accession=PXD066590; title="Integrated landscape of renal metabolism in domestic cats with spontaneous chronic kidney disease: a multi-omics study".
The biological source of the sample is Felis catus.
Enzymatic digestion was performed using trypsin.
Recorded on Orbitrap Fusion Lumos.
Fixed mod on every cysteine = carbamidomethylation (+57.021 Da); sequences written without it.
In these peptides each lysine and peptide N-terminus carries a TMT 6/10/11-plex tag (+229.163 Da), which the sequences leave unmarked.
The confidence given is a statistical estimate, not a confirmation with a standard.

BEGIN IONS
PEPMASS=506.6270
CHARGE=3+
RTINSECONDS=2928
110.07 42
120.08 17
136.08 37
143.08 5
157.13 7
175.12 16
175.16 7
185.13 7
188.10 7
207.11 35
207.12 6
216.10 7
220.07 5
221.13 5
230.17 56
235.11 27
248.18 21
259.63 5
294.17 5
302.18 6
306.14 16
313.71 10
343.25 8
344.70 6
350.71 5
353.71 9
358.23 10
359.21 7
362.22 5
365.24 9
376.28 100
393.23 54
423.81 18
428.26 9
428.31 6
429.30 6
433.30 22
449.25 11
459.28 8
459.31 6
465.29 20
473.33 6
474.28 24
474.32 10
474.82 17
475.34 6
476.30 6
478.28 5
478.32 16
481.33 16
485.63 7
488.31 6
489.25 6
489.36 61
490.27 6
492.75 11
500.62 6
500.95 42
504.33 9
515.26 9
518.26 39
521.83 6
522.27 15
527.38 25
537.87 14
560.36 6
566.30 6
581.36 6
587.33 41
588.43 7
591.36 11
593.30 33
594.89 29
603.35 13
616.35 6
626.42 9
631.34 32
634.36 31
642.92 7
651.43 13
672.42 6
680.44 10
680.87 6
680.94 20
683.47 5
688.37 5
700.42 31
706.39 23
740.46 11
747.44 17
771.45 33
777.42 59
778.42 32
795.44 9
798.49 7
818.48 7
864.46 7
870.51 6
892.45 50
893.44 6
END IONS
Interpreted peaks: y1 (376.28), y2 (489.36), tag ion (230.17), b5 (892.45), precursor-NH3^3 (500.95), imm. H (110.07), b2 (518.26), b3 (631.34), b4 (778.42), imm. F (120.08), a3 (603.35), y4 (740.46), y3^2 (313.71), b1 (358.23), b6^2 (515.26), y3 (626.42), a5 (864.46), a2 (490.27), precursor-H2O^3 (500.62), y5-NH3 (870.51), y4-NH3^2 (362.22)
Interpretation: QCIFNHLK [99%]
Theoretical neutral mass: 1516.8590 Da | Matched intensity: 34% | Bond coverage: 7 of 7 | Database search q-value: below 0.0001 | From protein: Sushi domain-containing protein (CFH, A0ABI7ZF47) | Residues: 388-395 | Species: Felis catus | Neutral mass: 1516.859 Da